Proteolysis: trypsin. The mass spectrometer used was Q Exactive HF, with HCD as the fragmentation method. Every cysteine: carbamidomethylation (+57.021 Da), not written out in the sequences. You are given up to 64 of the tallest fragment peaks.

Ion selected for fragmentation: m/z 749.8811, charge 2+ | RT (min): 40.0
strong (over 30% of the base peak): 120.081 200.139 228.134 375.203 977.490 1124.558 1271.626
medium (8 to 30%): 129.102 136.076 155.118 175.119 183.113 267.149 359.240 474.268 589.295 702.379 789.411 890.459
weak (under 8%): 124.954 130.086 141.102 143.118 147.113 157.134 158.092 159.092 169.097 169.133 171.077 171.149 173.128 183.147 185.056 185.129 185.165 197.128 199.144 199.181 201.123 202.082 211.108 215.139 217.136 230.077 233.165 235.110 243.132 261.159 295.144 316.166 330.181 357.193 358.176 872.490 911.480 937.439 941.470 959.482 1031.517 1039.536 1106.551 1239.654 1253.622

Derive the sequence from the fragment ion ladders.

The precursor appears at m/z 749.8811 with charge 2+; its neutral mass is 1497.748 Da.

Reading the y ions from the C-terminus, with water plus a proton (19.018) as the start:
y1 175.119: +156.101 = R
y3 359.240: +184.121 = a gap that fits A + L/I (order open)
y4 474.268: +115.028 = D
y5 589.295: +115.027 = D
y6 702.379: +113.084 = L/I
y7 789.411: +87.032 = S
y8 890.459: +101.048 = T
y9 977.490: +87.031 = S
y10 1124.558: +147.068 = F
y11 1271.626: +147.068 = F
The gap from the last y ion to the whole peptide (MH+) is 227.13, which corresponds to a gap that fits A + R, or L/I + N, or Q + V (order open)

b series, N-terminal end first, starting from the mass of a proton (1.007):
b2 228.134: +227.127 = a gap that fits A + R, or L/I + N, or Q + V (order open)
b3 375.203: +147.069 = F

Putting the steps together: <227.127>FFSTSLDD<184.121>R. This is not a full sequence. L is written for L/I.

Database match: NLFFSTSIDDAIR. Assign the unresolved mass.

227.127 = NL (calculated 227.127)
184.121 = AI (calculated 184.121)
The whole peptide comes to 1497.746 Da, against 1497.748 measured.

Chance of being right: 99%
Peaks accounted for: 120.081 (F immonium), 157.134 (internal AI-CO), 158.092 (y1-NH3), 173.128 (internal SI-CO), 175.119 (y1), 183.113 (internal SI-H2O), 185.129 (internal AI), 200.139 (a2), 201.123 (internal SI), 211.108 (b2-NH3), 228.134 (b2), 233.165 (internal LF-CO), 235.110 (internal FS), 261.159 (internal LF), 267.149 (internal FF-CO), 295.144 (internal FF), 357.193 (b3-H2O), 358.176 (b3-NH3), 359.240 (y3), 375.203 (b3), 474.268 (y4), 589.295 (y5), 702.379 (y6), 789.411 (y7), 890.459 (y8), 959.482 (y9-H2O), 977.490 (y9), 1106.551 (y10-H2O), 1124.558 (y10), 1253.622 (y11-H2O), 1271.626 (y11)